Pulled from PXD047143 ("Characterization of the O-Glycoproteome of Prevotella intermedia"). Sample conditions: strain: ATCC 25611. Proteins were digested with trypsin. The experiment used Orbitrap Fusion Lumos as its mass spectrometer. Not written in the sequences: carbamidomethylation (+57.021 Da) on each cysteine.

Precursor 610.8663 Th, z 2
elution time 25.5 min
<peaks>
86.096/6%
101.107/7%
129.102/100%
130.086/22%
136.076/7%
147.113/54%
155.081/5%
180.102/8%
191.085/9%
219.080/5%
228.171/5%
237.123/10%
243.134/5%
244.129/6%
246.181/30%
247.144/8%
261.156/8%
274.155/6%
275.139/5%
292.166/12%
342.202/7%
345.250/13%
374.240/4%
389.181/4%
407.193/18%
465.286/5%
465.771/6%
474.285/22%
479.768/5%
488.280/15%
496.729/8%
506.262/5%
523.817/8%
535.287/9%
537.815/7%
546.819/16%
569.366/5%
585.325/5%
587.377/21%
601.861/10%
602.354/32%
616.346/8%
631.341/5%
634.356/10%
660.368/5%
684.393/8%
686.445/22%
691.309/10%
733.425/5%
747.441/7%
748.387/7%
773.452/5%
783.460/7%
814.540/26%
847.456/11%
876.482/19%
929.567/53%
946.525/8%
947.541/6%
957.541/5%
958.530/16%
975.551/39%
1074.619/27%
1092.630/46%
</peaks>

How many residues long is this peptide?
10 residues.

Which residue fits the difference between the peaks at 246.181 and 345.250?
Gap: 99.069 | Match: valine (V) | Residue mass: 99.068

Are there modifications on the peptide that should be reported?
No, none to report.

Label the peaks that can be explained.
147.113 y1 +K; 246.181 y2 +V; 345.250 y3 +V; 587.377 y5 +LE; 686.445 y6 +V; 814.540 y7 +K; 929.567 y8 +D; 465.286 y8^2; 1092.630 y9 +Y; 546.819 y9^2; 292.166 b2 +KY; 407.193 b3 +D; 535.287 b4 +K; 634.356 b5 +V; 747.441 b6 +L; 876.482 b7 +E; 975.551 b8 +V; 488.280 b8^2; 1074.619 b9 +V; 537.815 b9^2; 129.102 y1-18; 130.086 y1-17; 228.171 y2-18; 569.366 y5-18; 274.155 b2-18; 275.139 b2-17; 389.181 b3-18; 616.346 b5-18; 957.541 b8-18; 958.530 b8-17; 479.768 b8-17^2; 101.107 a1; 601.861 p-18^2; 602.354 p-17^2; 243.134 internal LE; 244.129 internal DK; 342.202 internal VLE; 506.262 internal YDKV; 86.096 immonium L/I; 136.076 immonium Y

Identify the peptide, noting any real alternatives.
KYDKVLEVVK
Est. probability: 99%

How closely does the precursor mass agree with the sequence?
The m/z calculates to 610.8661, so the error is +0.3 ppm.

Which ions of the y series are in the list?
y1, y2, y3, y5, y6, y7, y8 and y9.

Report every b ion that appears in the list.
b2, b3, b4, b5, b6, b7, b8 and b9.